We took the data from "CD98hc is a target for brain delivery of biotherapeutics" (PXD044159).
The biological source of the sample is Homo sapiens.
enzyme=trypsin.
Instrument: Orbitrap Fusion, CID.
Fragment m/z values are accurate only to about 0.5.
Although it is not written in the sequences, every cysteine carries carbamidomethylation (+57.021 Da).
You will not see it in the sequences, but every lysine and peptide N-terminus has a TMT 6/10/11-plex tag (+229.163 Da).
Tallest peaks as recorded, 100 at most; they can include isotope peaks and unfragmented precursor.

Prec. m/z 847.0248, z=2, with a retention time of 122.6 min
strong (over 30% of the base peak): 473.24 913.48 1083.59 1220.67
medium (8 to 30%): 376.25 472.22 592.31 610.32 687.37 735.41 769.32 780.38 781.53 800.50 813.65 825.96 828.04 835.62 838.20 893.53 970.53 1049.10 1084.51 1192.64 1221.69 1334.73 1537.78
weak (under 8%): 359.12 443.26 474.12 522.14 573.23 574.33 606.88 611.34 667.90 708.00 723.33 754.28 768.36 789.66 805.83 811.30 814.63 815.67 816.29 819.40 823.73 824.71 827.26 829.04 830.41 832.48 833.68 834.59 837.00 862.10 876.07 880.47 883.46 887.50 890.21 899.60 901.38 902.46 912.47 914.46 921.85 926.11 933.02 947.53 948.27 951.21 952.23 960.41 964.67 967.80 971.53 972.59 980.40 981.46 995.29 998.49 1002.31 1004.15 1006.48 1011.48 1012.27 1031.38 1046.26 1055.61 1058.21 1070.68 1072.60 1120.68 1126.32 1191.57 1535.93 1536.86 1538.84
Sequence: ELTNLLGLHPK
Posterior probability: 0.99
Modifications: only the fixed ones; Monoisotopic mass: 1692.0340 Da; Precursor error: +0.6 ppm; Share of listed intensity explained: 56%; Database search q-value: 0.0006; Protein: Utrophin (UTRN, P46939); Position in protein: 844-854; Observed mass: 1692.035 Da; Order taken from the database: none
Assigned peaks:
359.12: b1
376.25: y1
472.22: b2
473.24: y2
474.12: y2 13C
573.23: b3
592.31: y3-H2O
610.32: y3
667.90: y10²⁺
687.37: b4
723.33: y4
780.38: y5
781.53: y5 13C
800.50: b5
838.20: prec-H2O²⁺
893.53: y6
913.48: b6
914.46: b6 13C
970.53: b7
971.53: b7 13C
1055.61: a8
1083.59: b8
1084.51: b8 13C
1120.68: y8
1192.64: a9
1220.67: b9
1221.69: y9
1334.73: y10